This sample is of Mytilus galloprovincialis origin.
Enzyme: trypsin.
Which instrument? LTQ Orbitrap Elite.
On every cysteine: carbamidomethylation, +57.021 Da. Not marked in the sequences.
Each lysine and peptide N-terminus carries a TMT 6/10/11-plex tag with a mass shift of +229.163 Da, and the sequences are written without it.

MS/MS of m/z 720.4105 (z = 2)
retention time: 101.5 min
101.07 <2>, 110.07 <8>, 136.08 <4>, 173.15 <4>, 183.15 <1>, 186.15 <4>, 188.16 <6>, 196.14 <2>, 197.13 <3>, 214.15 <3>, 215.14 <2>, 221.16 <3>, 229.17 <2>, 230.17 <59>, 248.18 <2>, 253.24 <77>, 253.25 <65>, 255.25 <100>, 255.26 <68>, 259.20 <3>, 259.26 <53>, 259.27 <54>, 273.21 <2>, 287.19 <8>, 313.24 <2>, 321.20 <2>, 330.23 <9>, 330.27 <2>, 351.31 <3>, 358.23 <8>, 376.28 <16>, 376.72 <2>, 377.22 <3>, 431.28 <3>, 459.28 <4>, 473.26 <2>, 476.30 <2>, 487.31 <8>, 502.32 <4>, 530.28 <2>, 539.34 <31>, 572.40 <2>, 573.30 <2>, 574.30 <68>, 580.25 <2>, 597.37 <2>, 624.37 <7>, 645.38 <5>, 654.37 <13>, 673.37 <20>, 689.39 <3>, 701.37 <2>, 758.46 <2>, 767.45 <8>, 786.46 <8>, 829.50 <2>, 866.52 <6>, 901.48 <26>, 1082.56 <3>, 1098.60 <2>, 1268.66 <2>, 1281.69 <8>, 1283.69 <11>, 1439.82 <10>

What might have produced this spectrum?
GATDVIDYK
Estimated probability: 0.99
Not ruled out: none

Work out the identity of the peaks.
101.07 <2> [?], 110.07 <8> [?], 136.08 <4> [imm. Y], 173.15 <4> [?], 183.15 <1> [?], 186.15 <4> [?], 188.16 <6> [?], 196.14 <2> [?], 197.13 <3> [?], 214.15 <3> [?], 215.14 <2> [?], 221.16 <3> [?], 229.17 <2> [?], 230.17 <59> [whole tag], 248.18 <2> [?], 253.24 <77> [?], 253.25 <65> [?], 255.25 <100> [?], 255.26 <68> [?], 259.20 <3> [a1], 259.26 <53> [?], 259.27 <54> [?], 273.21 <2> [?], 287.19 <8> [b1], 313.24 <2> [?], 321.20 <2> [?], 330.23 <9> [a2], 330.27 <2> [?], 351.31 <3> [?], 358.23 <8> [b2], 376.28 <16> [y1], 376.72 <2> [?], 377.22 <3> [?], 431.28 <3> [a3], 459.28 <4> [b3], 473.26 <2> [?], 476.30 <2> [?], 487.31 <8> [?], 502.32 <4> [?], 530.28 <2> [?], 539.34 <31> [y2], 572.40 <2> [?], 573.30 <2> [?], 574.30 <68> [b4], 580.25 <2> [?], 597.37 <2> [?], 624.37 <7> [?], 645.38 <5> [a5], 654.37 <13> [y3], 673.37 <20> [b5], 689.39 <3> [?], 701.37 <2> [?], 758.46 <2> [a6], 767.45 <8> [y4], 786.46 <8> [b6], 829.50 <2> [?], 866.52 <6> [y5], 901.48 <26> [b7], 1082.56 <3> [?], 1098.60 <2> [?], 1268.66 <2> [?], 1281.69 <8> [?], 1283.69 <11> [?], 1439.82 <10> [precursor]

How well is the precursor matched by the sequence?
We calculate m/z 720.4109, so the error is -0.6 ppm.